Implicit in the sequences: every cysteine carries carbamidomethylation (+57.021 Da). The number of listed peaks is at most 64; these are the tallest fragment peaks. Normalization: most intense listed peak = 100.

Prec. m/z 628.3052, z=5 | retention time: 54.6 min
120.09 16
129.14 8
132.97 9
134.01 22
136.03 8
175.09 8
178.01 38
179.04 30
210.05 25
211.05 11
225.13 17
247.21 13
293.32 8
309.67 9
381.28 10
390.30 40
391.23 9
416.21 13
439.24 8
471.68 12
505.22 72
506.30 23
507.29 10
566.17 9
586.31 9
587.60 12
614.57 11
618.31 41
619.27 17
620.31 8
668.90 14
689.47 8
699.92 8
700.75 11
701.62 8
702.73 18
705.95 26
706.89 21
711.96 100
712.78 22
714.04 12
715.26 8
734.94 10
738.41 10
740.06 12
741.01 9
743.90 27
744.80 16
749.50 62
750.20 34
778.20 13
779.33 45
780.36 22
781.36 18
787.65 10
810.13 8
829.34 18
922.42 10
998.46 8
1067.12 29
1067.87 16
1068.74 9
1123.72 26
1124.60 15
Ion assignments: imm. F at 120.09, imm. Y at 136.03, y1 at 175.09, b2 at 225.13, y5(2+) at 309.67, y3 at 390.30, y3 M+1 at 391.23, b4 at 439.24, b8(2+) at 471.68, y4 at 505.22, y4 M+1 at 506.30, b5 at 586.31, y5 at 618.31, y5 M+1 at 619.27, b18(3+) at 711.96, b20(3+) at 787.65, b7 at 829.34
Assignment: HSTIFENLAN[+0.9840]KADRDQYELLCLDNTR (confidence 30%) or HSTIFENLANKADRDQ[+0.9840]YELLCLDNTR (confidence 25%) or HSTIFENLANKADR[+0.9840]DQYELLCLDNTR (confidence 20%) or HSTIFENLANKADRDQYELLCLDN[+0.9840]TR (confidence 10%)
Source protein: Serotransferrin (TF, P02787)
Position in protein: 226-251
Species: Homo sapiens
Precursor neutral mass: 3136.490 Da

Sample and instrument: Species sampled: Homo sapiens. Sample details: material: cerebrospinal fluid; clinical group: non-pregnant. Proteolysis was carried out with trypsin. The mass spectrometer used was Orbitrap Fusion Lumos, with HCD as the fragmentation method. Fragment m/z values are accurate only to about 0.5.